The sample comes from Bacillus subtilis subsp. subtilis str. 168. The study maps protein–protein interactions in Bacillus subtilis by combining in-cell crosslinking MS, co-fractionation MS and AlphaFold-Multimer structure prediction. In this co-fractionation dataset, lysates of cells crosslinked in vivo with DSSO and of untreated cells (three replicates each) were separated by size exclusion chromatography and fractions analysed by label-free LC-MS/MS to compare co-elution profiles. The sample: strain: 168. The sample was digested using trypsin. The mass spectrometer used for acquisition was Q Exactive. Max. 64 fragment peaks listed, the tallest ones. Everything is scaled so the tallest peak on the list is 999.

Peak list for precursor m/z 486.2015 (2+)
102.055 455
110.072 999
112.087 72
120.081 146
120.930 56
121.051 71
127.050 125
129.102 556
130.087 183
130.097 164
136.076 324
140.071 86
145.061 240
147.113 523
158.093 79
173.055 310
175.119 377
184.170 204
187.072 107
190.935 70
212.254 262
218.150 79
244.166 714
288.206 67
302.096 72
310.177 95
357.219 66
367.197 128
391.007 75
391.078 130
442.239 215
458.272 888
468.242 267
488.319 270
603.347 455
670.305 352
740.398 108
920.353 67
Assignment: DGESDTGYK [firm]
Elemental formula: C39H58N10O19; Calculated mass: 970.3880 Da; Matched intensity: 37%; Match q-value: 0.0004; Protein match: Uncharacterized oxidoreductase YurR (yurR, O32159); Protein's organism: Bacillus subtilis; Precursor neutral mass: 970.388 Da
Fragment ions: 147.113 -> y1 +K, 310.177 -> y2 +Y, 367.197 -> y3 +G, 468.242 -> y4 +T, 670.305 -> y6 +SD, 173.055 -> b2 +DG, 302.096 -> b3 +E, 129.102 -> y1-H2O, 130.087 -> y1-NH3, 145.061 -> a2, 102.055 -> immonium E, 136.076 -> immonium Y